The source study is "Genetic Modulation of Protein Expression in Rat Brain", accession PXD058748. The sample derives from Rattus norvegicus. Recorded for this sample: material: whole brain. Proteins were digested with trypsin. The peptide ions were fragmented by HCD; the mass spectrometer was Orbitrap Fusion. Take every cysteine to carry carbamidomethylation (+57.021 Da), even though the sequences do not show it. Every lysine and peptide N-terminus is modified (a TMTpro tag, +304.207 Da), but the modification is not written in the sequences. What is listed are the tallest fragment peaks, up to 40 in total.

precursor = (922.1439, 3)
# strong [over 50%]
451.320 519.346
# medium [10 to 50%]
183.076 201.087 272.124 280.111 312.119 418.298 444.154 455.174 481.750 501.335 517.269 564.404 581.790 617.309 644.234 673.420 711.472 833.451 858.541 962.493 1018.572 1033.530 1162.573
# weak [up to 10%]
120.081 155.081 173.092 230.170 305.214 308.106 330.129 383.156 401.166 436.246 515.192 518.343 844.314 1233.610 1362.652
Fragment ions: 451.320: y1; 564.404: y2; 711.472: y3; 858.541: y4; 1018.572: y5; 418.298: b1; 519.346: b2; 673.420: b4; 833.451: b5; 962.493: b6; 1033.530: b7; 1162.573: b8; 1233.610: b9; 1362.652: b10; 501.335: b2-H2O; 155.081: internal PG; 173.092: internal EA-CO; 183.076: internal EA-H2O; 201.087: internal EA; 272.124: internal AEA; 280.111: internal CF-CO; 308.106: internal CF; 312.119: internal EAE-H2O; 330.129: internal EAE; 401.166: internal EAEA; 444.154: internal PGCE; 455.174: internal CFF; 515.192: internal PGCEA; 644.234: internal PGCEAE; 120.081: immonium F; 305.214: intact tag
Best hit: LTPGCEAEAEAEAICFFIK (0.99)
Modified residues: only the fixed ones; Formula: C111[13C]14H196N24[15N]4O37S2; Calculated mass: 2763.4109 Da; Mass error: -0.4 ppm; Explained intensity: 86%; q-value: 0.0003; Protein: Fatty acid synthase (Fasn, P12785); Residues: 2349-2367; Organism: Rattus norvegicus; Residues the ladder does not order: P3-G4, A11-I14